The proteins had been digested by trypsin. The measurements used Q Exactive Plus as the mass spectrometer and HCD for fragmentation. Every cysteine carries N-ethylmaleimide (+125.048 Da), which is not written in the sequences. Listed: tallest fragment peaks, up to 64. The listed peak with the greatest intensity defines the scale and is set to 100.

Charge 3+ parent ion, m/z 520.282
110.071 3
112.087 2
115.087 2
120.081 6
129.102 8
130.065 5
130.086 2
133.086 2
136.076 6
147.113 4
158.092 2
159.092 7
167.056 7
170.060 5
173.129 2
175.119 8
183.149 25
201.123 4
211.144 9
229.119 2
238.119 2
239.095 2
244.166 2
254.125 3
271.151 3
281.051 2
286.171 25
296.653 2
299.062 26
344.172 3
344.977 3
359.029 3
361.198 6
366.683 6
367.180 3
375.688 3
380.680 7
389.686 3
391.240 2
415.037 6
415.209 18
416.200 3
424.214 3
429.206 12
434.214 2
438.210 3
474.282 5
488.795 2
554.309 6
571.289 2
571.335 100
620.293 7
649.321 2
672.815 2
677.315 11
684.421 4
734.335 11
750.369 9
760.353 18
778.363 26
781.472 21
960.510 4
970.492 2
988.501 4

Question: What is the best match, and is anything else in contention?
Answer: NRYWGTPIPIWR (almost certain)

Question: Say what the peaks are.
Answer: y4 = 571.335, b6 = 778.363, y4++ = 286.171, PI-CO internal = 183.149, y6 = 781.472, b6-H2O = 760.353, b7-H2O++ = 429.206, b5 = 677.315, PI internal = 211.144, a6 = 750.369, y1 = 175.119, immonium W = 159.092, b6-H2O++ = 380.680, b4 = 620.293, y4-NH3 = 554.309, immonium Y = 136.076, y2 = 361.198, y3 = 474.282, b8 = 988.501, y5 = 684.421, a8 = 960.510, b2-NH3 = 254.125, b7++ = 438.210, b6++ = 389.686, y2-NH3 = 344.172, b2 = 271.151, b3-H2O = 416.200, y6++ = 391.240, b3 = 434.214, a5 = 649.321, y1-NH3 = 158.092, b8-H2O = 970.492, immonium R-NH3 = 112.087

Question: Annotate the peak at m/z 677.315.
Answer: The peak at m/z 677.315 is b5: the first 5 residues (NRYWG), charge 1+.

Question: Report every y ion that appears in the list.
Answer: y1, y2, y3, y4, y5 and y6.